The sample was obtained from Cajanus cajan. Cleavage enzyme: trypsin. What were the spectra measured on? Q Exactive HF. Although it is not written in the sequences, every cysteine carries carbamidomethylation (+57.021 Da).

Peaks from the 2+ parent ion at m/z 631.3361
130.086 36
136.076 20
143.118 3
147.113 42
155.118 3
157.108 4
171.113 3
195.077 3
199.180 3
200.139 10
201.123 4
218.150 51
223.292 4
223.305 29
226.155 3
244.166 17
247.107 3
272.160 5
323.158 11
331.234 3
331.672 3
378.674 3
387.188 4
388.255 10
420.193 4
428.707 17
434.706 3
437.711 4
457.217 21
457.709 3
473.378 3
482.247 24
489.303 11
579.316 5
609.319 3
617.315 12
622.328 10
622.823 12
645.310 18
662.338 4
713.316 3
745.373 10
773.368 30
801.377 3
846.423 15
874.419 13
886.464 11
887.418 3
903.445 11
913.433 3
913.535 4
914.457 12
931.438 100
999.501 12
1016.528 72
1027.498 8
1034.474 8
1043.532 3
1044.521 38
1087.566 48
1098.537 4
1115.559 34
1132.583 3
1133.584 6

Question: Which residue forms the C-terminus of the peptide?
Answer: Lysine, symbol K.

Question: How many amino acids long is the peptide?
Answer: 12 residues in total.

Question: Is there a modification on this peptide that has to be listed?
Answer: No modifications to list.

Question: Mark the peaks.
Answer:
mz,ion
147.11,y_1 +K
218.15,y_2 +A
331.23,y_3 +L
388.26,y_4 +G
489.30,y_5 +T
482.25,b_5
645.31,b_6 +Y
323.16,b_6^2+
773.37,b_7 +Q
387.19,b_7^2+
874.42,b_8 +T
437.71,b_8^2+
931.44,b_9 +G
1044.52,b_10 +L
1115.56,b_11 +A
130.09,y_1-17
200.14,y_2-18
201.12,y_2-17
378.67,b_7-17^2+
428.71,b_8-18^2+
913.43,b_9-18
457.22,b_9-18^2+
457.71,b_9-17^2+
1027.50,b_10-17
1098.54,b_11-17
617.32,a_6
745.37,a_7
846.42,a_8
903.45,a_9
1016.53,a_10
1087.57,a_11
622.33,p-18^2+
622.82,p-17^2+
143.12,int(GL-28)
171.11,int(GL)
272.16,int(TGL)
136.08,immonium Y

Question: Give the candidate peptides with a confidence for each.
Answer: RGGPNYQTGLAK (very high)

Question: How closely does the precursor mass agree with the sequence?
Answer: From the calculated m/z, 631.3360, an error of +0.1 ppm follows.

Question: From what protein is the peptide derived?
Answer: ATP citrate synthase (KK1_010872, A0A151TX29), residues 351 to 362.

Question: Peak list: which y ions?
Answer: y1, y2, y3, y4 and y5.